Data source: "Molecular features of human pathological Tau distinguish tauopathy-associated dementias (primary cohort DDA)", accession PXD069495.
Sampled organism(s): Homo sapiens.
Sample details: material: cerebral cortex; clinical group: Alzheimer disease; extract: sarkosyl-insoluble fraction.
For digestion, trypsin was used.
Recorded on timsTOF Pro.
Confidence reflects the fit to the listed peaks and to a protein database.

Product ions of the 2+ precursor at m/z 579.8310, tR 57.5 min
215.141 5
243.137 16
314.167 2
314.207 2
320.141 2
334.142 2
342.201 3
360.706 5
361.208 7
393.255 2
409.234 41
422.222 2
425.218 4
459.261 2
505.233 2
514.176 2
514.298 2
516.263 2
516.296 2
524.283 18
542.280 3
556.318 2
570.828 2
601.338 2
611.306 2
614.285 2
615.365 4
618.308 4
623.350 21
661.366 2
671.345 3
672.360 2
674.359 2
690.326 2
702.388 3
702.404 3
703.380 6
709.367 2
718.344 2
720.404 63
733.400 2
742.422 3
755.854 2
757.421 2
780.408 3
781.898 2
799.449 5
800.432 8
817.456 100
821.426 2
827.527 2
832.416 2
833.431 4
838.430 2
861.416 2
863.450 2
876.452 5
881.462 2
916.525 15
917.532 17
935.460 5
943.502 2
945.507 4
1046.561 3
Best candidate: LEVPPVVYSR
Probability: 99%
Calculated mass: 1157.6445 Da; Mass error: +2.6 ppm; Cleavages seen: 6 of 9; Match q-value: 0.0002; Peptide ends: one end was not made by the enzyme
Identified fragments: y3 (425.218) | y4 (524.283) | y5 (623.350) | y6 (720.404) | y6 2+ (360.706) | y7 (817.456) | y7 2+ (409.234) | y8 (916.525) | b2 (243.137) | b3 (342.201) | y6-H2O (702.388) | y6-NH3 (703.380) | y7-H2O (799.449) | y7-NH3 (800.432) | a2 (215.141) | a3 (314.207) | parent-H2O 2+ (570.828) | internal PVVY (459.261) | y8 iso1 (917.532)